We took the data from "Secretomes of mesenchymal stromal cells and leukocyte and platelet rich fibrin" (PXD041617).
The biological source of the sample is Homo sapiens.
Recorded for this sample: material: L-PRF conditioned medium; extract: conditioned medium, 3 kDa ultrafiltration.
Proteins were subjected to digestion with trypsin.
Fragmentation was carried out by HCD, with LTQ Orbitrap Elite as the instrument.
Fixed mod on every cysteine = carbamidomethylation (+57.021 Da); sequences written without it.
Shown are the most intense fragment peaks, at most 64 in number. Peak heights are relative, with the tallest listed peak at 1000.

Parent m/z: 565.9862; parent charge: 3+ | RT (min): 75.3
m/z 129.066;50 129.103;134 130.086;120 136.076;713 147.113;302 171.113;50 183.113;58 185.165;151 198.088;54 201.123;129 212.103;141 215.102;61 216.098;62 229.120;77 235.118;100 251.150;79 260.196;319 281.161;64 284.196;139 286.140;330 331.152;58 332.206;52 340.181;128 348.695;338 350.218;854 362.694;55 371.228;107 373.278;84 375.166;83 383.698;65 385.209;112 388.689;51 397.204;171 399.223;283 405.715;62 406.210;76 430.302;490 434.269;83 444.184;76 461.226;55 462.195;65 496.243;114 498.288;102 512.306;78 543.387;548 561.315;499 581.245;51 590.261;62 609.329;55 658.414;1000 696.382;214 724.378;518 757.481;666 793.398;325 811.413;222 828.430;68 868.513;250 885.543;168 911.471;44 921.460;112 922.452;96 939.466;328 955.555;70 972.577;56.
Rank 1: VLHPNYSQVDIGLIK
How sure: 0.99
Monoisotopic mass: 1694.9356 Da
Explained intensity: 88%
Protein match: Haptoglobin (HP, P00738)
Position in protein: 237-251
Taxon: Homo sapiens
Peptide ends: one end was not made by the enzyme
Residues whose order the peaks leave open: V1-H3, P4-N5
What each peak is:
mz,ion
658.414,y6
350.218,b3
136.076,imm. Y
757.481,y7
543.387,y5
724.378,b6
561.315,b5
430.302,y4
286.140,DIG internal
939.466,b8
793.398,b7-18
260.196,y2
147.113,y1
399.223,DIGL internal
868.513,y8-17
811.413,b7
696.382,a6
397.204,b7-18^2
885.543,y8
185.165,a2
212.103,PN internal
284.196,IGL internal
129.103,y1-18
201.123,DI-28 internal
130.086,y1-17
921.460,b8-18
385.209,VDIG internal
235.118,HP internal
922.452,b8-17
373.278,y3
434.269,y8-18^2
375.166,PNY internal
251.150,LH internal
229.120,DI internal
406.210,b7^2
955.555,y9-17
462.195,PNYS internal
281.161,b5^2
590.261,PNYSQ internal
216.098,SQ internal
215.102,VD internal
972.577,y9
362.694,b6^2
198.088,SQ-18 internal
332.206,b3-18
171.113,IG internal
911.471,a8